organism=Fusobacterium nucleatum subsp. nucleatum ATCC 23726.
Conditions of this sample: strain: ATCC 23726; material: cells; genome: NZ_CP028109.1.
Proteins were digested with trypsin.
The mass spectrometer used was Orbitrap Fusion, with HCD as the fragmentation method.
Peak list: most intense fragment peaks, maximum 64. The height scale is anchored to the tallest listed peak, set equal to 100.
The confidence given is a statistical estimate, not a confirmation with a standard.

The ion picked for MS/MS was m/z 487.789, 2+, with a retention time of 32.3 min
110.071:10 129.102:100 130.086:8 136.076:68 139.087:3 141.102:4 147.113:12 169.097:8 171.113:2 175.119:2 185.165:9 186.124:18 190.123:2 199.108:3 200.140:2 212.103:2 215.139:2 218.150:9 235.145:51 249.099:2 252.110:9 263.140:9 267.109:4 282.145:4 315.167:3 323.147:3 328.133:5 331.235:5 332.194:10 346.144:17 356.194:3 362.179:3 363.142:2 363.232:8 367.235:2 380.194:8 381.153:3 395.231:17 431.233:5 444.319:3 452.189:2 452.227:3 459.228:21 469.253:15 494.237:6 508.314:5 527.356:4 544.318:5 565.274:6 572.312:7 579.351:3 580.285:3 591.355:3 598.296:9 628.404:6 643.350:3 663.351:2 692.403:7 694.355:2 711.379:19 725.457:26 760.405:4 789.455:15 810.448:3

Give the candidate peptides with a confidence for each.
GKPTM(ox)IIAK (confidence 99%)

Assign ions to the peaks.
y1-H2O at 129.102; y1-NH3 at 130.086; y1 at 147.113; b2-NH3 at 169.097; b2 at 186.124; y2-H2O at 200.140; y2 at 218.150; y3 at 331.235; y7-CH4SO++ at 363.232; y7++ at 395.231; y4 at 444.319; y5-CH4SO at 527.356; y5 at 591.355; y6-CH4SO at 628.404; y6 at 692.403; y7-CH4SO at 725.457; y7 at 789.455; b8-H2O at 810.448
Another precursor seems to contribute: YVLEHNAK (2+, m/z 487.26): b2 at 263.140; y3 at 332.194; y4 at 469.253; y5 at 598.296; y6 at 711.379